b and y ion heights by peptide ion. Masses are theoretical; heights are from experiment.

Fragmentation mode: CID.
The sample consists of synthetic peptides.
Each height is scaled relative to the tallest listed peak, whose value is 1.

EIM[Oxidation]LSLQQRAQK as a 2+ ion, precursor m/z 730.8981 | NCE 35
- 390.169=0.250 b3
- 502.310=0.375 y4
- 503.253=0.125 b4
- 609.835=0.750 y10^2
- 630.368=0.500 y5
- 666.377=0.500 y11^2
- 758.427=0.750 y6
- 871.511=0.625 y7
- 958.543=1.000 y8
- 959.487=0.250 b8
- 1071.627=0.375 y9
- 1115.588=0.250 b9
- 1186.625=0.250 b10
- 1314.683=0.375 b11

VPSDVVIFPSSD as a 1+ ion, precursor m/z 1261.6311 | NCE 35
- 399.187=0.080 b4
- 405.162=0.040 y4
- 498.256=0.170 b5
- 552.230=0.160 y5
- 597.324=0.140 b6
- 665.314=0.050 y6
- 710.408=0.340 b7
- 764.383=0.050 y7
- 857.477=1.000 b8
- 863.451=0.020 y8
- 954.529=0.050 b9
- 978.478=0.010 y9
- 1041.562=0.040 b10
- 1065.510=0.020 y10
- 1128.594=0.120 b11
- 1162.563=0.020 y11

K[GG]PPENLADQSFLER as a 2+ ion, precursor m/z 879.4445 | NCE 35
- 304.162=0.010 y2
- 340.198=0.150 b2
- 417.246=0.040 y3
- 437.251=0.010 b3
- 564.314=0.050 y4
- 566.293=0.070 b4
- 651.346=0.110 y5
- 680.336=0.050 b5
- 709.849=0.150 y12^2
- 758.376=1.000 y13^2
- 779.405=0.360 y6
- 793.420=0.090 b6
- 864.457=0.060 b7
- 894.432=0.130 y7
- 965.469=0.230 y8
- 979.484=0.200 b8
- 1078.553=0.100 y9
- 1107.543=0.050 b9
- 1192.596=0.190 y10
- 1194.575=0.020 b10
- 1321.638=0.040 y11
- 1341.643=0.030 b11
- 1418.691=0.620 y12
- 1454.727=0.020 b12
- 1515.744=0.060 y13
- 1583.770=0.030 b13

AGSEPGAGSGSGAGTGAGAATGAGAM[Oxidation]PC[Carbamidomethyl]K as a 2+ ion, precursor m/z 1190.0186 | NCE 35
- 404.196=0.080 y3
- 551.232=0.020 y4
- 570.252=0.020 b7
- 679.290=0.060 y6
- 714.305=0.020 b9
- 750.327=0.020 y7
- 807.349=0.070 y8
- 858.359=0.030 b11
- 908.396=0.090 y9
- 915.380=0.030 b12
- 969.426=0.020 y24^2
- 979.434=0.080 y10
- 986.417=0.250 b13
- 1017.952=1.000 y25^2
- 1043.439=0.030 b14
- 1050.471=0.030 y11
- 1082.473=0.040 y26^2
- 1107.492=0.110 y12
- 1125.989=0.060 y27^2
- 1144.487=0.040 b15
- 1154.500=0.010 y28^2
- 1178.529=0.020 y13
- 1235.551=0.090 y14
- 1272.545=0.050 b17
- 1329.567=0.030 b18
- 1336.598=0.030 y15
- 1393.620=0.110 y16
- 1400.604=0.040 b19
- 1464.657=0.030 y17
- 1471.641=0.040 b20
- 1521.678=0.060 y18
- 1572.688=0.030 b21
- 1608.710=0.020 y19
- 1629.710=0.010 b22
- 1665.732=0.040 y20
- 1700.747=0.030 b23
- 1752.764=0.030 y21
- 1809.785=0.060 y22
- 1828.806=0.010 b25
- 1975.841=0.040 b26

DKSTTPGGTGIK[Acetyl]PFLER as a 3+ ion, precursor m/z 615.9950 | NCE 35
- 304.162=0.020 y2
- 331.161=0.220 b3
- 416.240=0.160 y6^2
- 417.246=0.080 y3
- 423.204=0.020 b9^2
- 432.209=0.010 b4
- 451.714=0.030 b10^2
- 472.782=0.030 y7^2
- 501.293=0.090 y8^2
- 508.256=0.110 b11^2
- 533.257=0.250 b5
- 551.816=0.040 y9^2
- 564.314=0.040 y4
- 580.327=0.020 y10^2
- 593.309=0.470 b12^2
- 608.838=0.010 y11^2
- 641.836=0.010 b13^2
- 657.364=0.430 y12^2
- 661.367=1.000 y5
- 687.331=0.020 b7
- 707.888=0.030 y13^2
- 715.370=0.010 b14^2
- 744.352=0.010 b8
- 758.412=0.010 y14^2
- 771.912=0.030 b15^2
- 801.928=0.030 y15^2
- 831.472=0.280 y6
- 836.433=0.020 b16^2
- 845.400=0.050 b9
- 865.975=0.010 y16^2
- 902.421=0.050 b10
- 944.556=0.020 y7
- 1001.578=0.030 y8
- 1015.505=0.050 b11
- 1185.611=0.080 b12

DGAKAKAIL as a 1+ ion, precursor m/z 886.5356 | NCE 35
- 372.188=0.040 b4
- 443.225=0.140 b5
- 444.318=0.040 y4
- 515.355=0.050 y5
- 571.320=0.160 b6
- 642.357=0.210 b7
- 643.450=0.040 y6
- 714.487=0.010 y7
- 755.441=1.000 b8
- 771.509=0.210 y8